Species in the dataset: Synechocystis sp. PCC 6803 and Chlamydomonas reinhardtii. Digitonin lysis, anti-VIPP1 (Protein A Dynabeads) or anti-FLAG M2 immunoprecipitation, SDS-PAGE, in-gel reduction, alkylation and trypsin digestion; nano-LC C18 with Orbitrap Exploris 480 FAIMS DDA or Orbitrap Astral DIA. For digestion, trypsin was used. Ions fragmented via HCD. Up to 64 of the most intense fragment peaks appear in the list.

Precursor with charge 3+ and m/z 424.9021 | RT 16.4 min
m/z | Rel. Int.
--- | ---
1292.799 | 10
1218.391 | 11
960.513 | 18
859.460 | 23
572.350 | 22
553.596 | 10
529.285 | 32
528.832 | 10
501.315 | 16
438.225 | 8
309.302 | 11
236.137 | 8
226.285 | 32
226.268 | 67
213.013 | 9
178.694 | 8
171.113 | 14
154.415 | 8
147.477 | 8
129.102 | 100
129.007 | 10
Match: SKPTGTEATRPK, probability 90%
Mass error: +0.9 ppm | Matched intensity: 49% | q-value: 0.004 | Observed mass: 1271.684 Da | Order not shown by the fragments: S1-K2, G5-E7, T9-K12
Annotation:
m/z 129.102: y1-H2O
m/z 501.315: y4
m/z 529.285: y10²⁺
m/z 572.350: y5
m/z 859.460: y8
m/z 960.513: y9